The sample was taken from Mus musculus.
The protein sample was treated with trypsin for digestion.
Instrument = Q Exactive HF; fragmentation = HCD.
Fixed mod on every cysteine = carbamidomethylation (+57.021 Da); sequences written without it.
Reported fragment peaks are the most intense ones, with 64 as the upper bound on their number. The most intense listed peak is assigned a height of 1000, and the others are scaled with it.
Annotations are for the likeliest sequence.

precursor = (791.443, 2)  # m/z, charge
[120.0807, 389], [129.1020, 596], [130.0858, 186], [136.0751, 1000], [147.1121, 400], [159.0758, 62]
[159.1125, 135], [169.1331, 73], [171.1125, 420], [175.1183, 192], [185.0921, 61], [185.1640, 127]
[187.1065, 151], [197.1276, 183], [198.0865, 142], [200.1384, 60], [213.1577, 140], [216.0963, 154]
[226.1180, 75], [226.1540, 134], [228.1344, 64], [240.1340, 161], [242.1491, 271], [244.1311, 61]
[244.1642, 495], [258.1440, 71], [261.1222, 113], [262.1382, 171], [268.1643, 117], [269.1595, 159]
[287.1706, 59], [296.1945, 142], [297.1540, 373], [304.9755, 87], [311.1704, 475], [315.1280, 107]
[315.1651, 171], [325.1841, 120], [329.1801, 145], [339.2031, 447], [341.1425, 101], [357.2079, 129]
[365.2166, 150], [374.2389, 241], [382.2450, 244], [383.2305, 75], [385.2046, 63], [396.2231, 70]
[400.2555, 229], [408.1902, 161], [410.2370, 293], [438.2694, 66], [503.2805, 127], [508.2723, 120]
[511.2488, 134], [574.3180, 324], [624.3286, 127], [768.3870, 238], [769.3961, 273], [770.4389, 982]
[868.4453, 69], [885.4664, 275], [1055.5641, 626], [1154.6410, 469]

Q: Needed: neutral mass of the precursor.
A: 1580.871 Da; that is (m/z − 1.00728) times 2.

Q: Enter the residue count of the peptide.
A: The peptide is 16 residues long.

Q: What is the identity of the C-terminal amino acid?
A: Lysine, K.

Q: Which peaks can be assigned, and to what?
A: y1 147.1121 | y3 374.2389 | y4 503.2805 | y5 574.3180 | y7 770.4389 | y8 885.4664 | y10 1055.5641 | y11 1154.6410 | b2 171.1125 | b3 242.1491 | b4 329.1801 | y1-H2O 129.1020 | y1-NH3 130.0858 | y8-NH3 868.4453 | b4-H2O 311.1704 | b5-H2O 410.2370 | internal GAS-H2O 198.0865 | internal GAS 216.0963 | internal ASV-H2O 240.1340 | internal ASV 258.1440 | internal PVA 268.1643 | internal AEN 315.1280 | internal GASV 315.1651 | internal VGID 385.2046 | internal PVAEN 511.2488

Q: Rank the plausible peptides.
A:
#1 LGASVVGIDPVAENIK	99%

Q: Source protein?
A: Ubiquinone biosynthesis O-methyltransferase, mitochondrial (Coq3, Q8BMS4), residues 168 to 183.

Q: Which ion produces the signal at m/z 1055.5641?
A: m/z 1055.5641 is assigned as y10, that is, the last 10 residues (GIDPVAENIK), charge 1+.